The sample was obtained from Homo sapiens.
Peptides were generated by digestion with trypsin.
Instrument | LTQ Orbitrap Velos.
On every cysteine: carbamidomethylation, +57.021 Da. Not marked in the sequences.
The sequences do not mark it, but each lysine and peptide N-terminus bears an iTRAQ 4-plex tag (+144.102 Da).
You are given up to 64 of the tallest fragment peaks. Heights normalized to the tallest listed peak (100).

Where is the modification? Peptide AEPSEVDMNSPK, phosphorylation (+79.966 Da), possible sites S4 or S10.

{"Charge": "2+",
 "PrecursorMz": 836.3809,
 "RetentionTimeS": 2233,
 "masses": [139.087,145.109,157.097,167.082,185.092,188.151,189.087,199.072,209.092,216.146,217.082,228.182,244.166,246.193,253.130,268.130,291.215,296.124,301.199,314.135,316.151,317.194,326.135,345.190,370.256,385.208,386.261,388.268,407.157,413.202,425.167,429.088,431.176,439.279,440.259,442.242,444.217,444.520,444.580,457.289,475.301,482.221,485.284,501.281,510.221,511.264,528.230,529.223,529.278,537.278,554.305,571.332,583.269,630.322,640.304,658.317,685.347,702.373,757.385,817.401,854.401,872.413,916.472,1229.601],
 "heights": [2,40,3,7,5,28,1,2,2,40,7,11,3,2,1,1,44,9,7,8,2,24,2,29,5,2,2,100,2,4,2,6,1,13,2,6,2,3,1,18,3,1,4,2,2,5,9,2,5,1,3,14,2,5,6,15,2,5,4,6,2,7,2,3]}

S10 is the site: AEPSEVDMNS[+79.9663]PK. b4 at 529.278, b5 at 658.317 and b7 at 872.413 can be explained by S10 but not by S4.

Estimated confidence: 0.99
Ions assigned:
y2	388.27
y1	291.22
cleaved tag	145.11
b1	216.15
b2	345.19
a1	188.15
a2	317.19
y3-H3PO4	457.29
b5	658.32
y4-H3PO4	571.33
int(EPS-H2O)	296.12
int(PSEVD)	528.23
int(EPS)	314.14
int(PS-H2O)	167.08
int(SE)	217.08
b7	872.41
b5-H2O	640.30
y6-H3PO4	817.40
b3	442.24
a5	630.32
int(PS)	185.09
y5-H3PO4	702.37
y2-H2O	370.26
b4	529.28
b4-H2O	511.26
b6	757.39
int(PSEV)	413.20
y10-H3PO4	1229.60
int(PS-CO)	157.10
y7-H3PO4	916.47
int(SE-H2O)	199.07
int(SEV)	316.15
b7-H2O	854.40
a4	501.28
int(SEVD)	431.18
int(SE-CO)	189.09